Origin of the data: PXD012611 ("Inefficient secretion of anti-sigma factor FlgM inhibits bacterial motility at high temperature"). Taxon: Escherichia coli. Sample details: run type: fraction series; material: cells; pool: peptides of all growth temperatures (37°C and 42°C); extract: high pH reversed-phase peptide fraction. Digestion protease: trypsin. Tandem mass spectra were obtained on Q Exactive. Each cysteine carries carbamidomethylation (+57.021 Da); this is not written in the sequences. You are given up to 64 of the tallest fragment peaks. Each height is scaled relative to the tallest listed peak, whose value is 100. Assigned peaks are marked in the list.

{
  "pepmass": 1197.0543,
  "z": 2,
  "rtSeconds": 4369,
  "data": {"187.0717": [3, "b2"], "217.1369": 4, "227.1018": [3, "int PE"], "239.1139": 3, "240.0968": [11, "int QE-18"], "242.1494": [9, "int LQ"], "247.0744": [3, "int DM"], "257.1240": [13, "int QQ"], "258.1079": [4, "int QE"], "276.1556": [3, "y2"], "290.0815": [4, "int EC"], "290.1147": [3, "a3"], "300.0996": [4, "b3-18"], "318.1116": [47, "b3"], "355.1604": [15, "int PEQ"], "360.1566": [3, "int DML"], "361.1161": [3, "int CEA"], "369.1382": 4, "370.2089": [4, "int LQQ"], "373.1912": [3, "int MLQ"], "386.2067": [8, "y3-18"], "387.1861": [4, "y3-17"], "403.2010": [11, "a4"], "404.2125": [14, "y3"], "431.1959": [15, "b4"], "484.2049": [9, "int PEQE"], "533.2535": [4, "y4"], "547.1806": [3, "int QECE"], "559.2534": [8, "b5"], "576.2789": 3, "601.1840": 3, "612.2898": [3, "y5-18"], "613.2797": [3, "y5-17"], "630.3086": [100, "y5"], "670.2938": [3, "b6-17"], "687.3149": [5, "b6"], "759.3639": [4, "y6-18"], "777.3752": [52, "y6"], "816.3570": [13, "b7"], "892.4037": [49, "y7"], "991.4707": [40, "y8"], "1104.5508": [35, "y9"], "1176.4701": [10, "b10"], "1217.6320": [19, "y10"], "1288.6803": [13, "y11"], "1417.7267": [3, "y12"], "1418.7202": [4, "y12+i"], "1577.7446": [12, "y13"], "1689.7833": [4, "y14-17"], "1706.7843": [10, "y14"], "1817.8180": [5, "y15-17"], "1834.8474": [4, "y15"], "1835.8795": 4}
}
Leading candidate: ADMLQQECEALLVDFPEQEK (confidence 99%)
Theoretical neutral mass: 2392.0927 Da
Explained intensity: 97%
Bonds covered: 17 of 19
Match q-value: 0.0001
Species: Escherichia coli
Precursor neutral mass: 2392.094 Da
Residues the ladder does not order: A1-D2, E19-K20